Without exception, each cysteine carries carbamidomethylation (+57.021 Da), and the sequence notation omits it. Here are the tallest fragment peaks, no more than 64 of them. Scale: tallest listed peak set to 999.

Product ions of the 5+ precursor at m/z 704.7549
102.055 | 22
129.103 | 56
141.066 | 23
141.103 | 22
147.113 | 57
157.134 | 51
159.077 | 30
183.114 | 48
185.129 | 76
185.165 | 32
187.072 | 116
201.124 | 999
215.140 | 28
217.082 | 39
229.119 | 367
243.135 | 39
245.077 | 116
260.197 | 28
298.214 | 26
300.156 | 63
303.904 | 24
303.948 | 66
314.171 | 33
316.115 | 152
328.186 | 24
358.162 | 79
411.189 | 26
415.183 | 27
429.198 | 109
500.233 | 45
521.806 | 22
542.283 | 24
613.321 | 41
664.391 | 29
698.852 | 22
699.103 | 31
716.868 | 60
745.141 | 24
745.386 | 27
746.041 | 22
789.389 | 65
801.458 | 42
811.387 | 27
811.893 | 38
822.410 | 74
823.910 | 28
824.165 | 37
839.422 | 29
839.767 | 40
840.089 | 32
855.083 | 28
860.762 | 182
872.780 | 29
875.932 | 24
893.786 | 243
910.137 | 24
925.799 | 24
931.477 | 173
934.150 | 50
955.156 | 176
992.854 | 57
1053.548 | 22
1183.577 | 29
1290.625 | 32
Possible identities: {"DLADELALVDVMEDKLKGEMM(ox)DLQHGSLFLK": "weak", "DLADELALVDVMEDKLKGEM(ox)MDLQHGSLFLK": "weak"}
Localization is not certain.
Species: Mus musculus
Neutral mass: 3518.738 Da
Explained peaks (top candidate):
ion	m/z
y1	147.113
y2	260.197
y6	664.391
y7	801.458
y9²⁺	521.806
y14²⁺	811.387
y18²⁺	1053.548
y20²⁺	1183.577
y20³⁺	789.389
y21³⁺	822.410
y22²⁺	1290.625
y22³⁺	860.762
y23³⁺	893.786
y24³⁺	931.477
y25³⁺	955.156
y26³⁺	992.854
b2	229.119
b3	300.156
b4	415.183
y1-H2O	129.103
a2	201.124
LA-CO internal	157.134
AD-CO internal	159.077
LA internal	185.129
AD internal	187.072
EL-CO internal	215.140
DE-CO internal	217.082
EL internal	243.135
DE internal	245.077
LAL internal	298.214
ELA internal	314.171
ADE internal	316.115
LVD internal	328.186
DEL internal	358.162
LADE internal	429.198
E immonium	102.055
y14²⁺ iso1	811.893

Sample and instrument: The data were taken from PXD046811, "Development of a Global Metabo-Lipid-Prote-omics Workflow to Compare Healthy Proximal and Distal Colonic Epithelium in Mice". Sampled organism(s): Mus musculus. Recorded for this sample: genotype: wild type; health: healthy. Cleavage enzyme: trypsin. For these measurements the instrument was Q Exactive HF-X and fragmentation was done by HCD.